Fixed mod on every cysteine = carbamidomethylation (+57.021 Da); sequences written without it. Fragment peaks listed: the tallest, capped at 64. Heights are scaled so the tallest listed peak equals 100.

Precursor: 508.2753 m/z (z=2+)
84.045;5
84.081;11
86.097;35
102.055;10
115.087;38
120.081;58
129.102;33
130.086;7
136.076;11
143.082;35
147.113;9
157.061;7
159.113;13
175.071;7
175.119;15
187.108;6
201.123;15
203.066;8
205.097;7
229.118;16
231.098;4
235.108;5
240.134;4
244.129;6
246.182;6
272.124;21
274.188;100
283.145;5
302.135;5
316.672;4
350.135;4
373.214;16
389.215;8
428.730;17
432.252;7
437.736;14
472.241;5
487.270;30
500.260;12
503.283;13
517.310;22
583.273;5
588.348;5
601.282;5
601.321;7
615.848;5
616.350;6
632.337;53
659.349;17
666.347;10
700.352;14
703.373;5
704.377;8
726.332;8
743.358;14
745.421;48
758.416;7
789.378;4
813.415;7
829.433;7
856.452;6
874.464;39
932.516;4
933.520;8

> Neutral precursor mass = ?
1014.536 Da [(m/z − 1.00728) × 2].

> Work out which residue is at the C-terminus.
Arginine, symbol R.

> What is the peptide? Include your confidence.
- [Acetyl]-VEIDKDVR	99%

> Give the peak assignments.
[(274.19, "y2"), (632.34, "y5"), (745.42, "y6"), (874.46, "y7"), (86.10, "imm L/I"), (517.31, "y4"), (428.73, "y7-H2O^2"), (373.21, "y6^2"), (175.12, "y1"), (437.74, "y7^2"), (84.08, "imm K-NH3"), (102.06, "imm E"), (389.22, "y3"), (856.45, "y7-H2O"), (84.05, "imm E-H2O"), (472.24, "internal IDKD"), (316.67, "y5^2")]

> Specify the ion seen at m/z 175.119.
The ion observed at m/z 175.119 is y1. It represents the last residue (R), charge 1+.

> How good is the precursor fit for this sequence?
Calculation gives m/z 508.2746, hence an error of +1.4 ppm.